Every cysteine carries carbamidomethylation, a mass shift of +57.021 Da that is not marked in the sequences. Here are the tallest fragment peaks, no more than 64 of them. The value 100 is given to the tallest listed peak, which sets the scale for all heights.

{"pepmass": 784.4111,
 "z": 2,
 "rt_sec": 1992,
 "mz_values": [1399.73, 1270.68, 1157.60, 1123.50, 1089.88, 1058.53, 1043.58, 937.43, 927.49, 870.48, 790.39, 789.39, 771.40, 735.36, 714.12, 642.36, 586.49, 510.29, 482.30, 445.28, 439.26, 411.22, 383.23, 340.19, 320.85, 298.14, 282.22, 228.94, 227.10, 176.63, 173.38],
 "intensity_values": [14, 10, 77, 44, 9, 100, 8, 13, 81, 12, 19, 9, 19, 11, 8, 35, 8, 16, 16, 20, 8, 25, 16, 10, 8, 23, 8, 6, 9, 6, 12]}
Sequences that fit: {"APEIVMGVEPEIQR": "99%"}
Modifications: none
Molecular formula: C68H114N18O22S
Calculated mass: 1566.8076 Da
Matched intensity: 70%
Bonds covered: 8 of 13
Measured neutral mass: 1566.808 Da
Termini: one end was not made by the enzyme
Order not fixed by the main ion series: A1-P2, P10-R14
What each peak is: y9 1058.53; y8 927.49; y10 1157.60; y5 642.36; b4 411.22; b3 298.14; y6 771.40; a5 482.30; a4 383.23; b5 510.29; y12 1399.73; y7 870.48; y11 1270.68; internal PE 227.10; internal PEIV 439.26

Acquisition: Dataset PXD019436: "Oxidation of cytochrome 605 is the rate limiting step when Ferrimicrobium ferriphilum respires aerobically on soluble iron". The sample is from Ferrimicrobium acidiphilum DSM 19497. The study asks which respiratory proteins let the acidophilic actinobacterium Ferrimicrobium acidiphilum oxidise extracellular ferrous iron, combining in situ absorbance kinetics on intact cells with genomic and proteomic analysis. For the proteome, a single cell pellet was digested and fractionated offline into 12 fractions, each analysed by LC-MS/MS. Sample details: strain: DSM 19497; material: cells. Digestion enzyme: trypsin. Acquired on Orbitrap Fusion with HCD.